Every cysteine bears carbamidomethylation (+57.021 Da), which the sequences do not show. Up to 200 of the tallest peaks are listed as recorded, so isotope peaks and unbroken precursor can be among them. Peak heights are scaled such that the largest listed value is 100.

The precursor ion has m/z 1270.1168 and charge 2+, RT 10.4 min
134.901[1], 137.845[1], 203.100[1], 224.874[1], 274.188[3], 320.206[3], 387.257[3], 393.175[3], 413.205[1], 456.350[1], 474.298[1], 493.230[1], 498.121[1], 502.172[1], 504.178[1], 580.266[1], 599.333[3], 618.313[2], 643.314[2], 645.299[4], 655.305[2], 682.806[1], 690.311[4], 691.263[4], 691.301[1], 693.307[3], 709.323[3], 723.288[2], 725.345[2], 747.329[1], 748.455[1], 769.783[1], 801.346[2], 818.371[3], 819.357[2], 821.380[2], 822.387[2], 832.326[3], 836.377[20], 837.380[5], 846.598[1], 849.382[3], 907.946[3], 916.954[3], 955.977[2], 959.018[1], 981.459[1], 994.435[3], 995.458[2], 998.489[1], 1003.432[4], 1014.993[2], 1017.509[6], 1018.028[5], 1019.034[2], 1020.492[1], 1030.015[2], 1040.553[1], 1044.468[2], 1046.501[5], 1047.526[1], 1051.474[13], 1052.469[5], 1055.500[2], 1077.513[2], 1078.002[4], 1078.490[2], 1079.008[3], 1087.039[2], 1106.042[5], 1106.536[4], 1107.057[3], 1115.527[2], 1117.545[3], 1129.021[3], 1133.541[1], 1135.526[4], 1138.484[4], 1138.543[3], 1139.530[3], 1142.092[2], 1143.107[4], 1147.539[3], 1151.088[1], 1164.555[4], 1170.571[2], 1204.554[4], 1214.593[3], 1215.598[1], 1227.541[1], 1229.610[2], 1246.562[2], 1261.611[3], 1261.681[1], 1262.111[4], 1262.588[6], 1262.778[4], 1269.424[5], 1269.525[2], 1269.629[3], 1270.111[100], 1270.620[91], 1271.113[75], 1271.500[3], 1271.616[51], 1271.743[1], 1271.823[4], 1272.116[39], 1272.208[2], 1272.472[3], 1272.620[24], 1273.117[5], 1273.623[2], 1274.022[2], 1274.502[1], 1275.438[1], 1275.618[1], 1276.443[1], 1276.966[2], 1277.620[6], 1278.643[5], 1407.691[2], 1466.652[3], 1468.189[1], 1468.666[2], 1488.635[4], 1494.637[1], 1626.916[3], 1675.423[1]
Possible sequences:
1) LSEYSQQPISELISDEDMSLVR (90%)
Modifications: none
Error: +1.2 ppm
Matched intensity: 60%
Bond coverage: 10 of 21
Protein's organism: Acetivibrio thermocellus
Precursor neutral mass: 2538.219 Da
Fragment annotation: 274.188: y2, 474.298: y4, 1051.474: y9, 1164.555: y10, 1277.620: y11, 493.230: b4, 580.266: b5, 836.377: b7, 1046.501: b9, 1133.541: b10, 1262.588: b11, 1147.539: y10-NH3, 907.946: y16-NH3++, 1014.993: y18-H2O++, 1204.554: y21-H2O++, 690.311: b6-H2O, 691.301: b6-NH3, 818.371: b7-H2O, 819.357: b7-NH3, 1115.527: b10-H2O, 1261.611: parent-NH3++, 1270.111: parent++, 837.380: b7 isotope, 1052.469: y9 isotope, 1262.111: parent-NH3++ isotope, 1270.620: parent++ isotope, 1271.113: parent++ 2nd isotope, 1271.616: parent++ 3rd isotope

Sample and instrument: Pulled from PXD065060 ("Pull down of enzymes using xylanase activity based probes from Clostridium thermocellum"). Sample origin: Acetivibrio thermocellus DSM 2360. Cleaved with trypsin. The instrument was timsTOF HT.